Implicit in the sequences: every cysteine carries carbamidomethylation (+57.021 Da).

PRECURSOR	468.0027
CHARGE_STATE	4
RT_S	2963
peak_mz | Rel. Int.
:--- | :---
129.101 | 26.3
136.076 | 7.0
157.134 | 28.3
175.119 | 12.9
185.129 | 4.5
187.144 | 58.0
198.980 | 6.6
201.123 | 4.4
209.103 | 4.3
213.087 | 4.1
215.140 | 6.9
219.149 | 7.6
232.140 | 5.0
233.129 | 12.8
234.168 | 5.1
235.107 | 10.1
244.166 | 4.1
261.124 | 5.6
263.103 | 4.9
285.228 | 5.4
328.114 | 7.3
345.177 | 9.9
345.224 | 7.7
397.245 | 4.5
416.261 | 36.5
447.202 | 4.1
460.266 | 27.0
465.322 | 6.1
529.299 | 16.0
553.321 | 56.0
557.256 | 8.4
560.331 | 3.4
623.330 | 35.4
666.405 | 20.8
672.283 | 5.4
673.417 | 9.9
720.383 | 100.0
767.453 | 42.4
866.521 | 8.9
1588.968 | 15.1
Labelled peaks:
175.12 y1 +R
232.14 y2 +G
345.22 y3 +L
416.26 y4 +A
553.32 y5 +H
666.41 y6 +L
767.45 y7 +T
866.52 y8 +V
185.13 b2 +AI
529.30 b5 +KTD
397.25 b4-NH3
157.13 a2
285.23 a3
328.11 int DPD
345.18 int KTD
Best match: AIKTDPDDFVTLHALGR
Match confidence: very strong
Lower-ranked matches: n/a
Formula: C83H133N23O26 | Theoretical neutral mass: 1867.9792 Da | Error: +1.3 ppm | Matched intensity: 41% | Backbone bonds with an ion: 10 of 16 | From protein: Regulator of microtubule dynamics protein 1 (A0A3Q0KIZ5) | Organism: Schistosoma mansoni | Measured neutral mass: 1867.982 Da | Residues whose order the peaks leave open: A1-I2, K3-D5, P6-F9

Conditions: Sample origin: Schistosoma mansoni. Sample details: material: esophageal fragment; time: adult, 45 days after mouse infection. Proteins were digested with trypsin.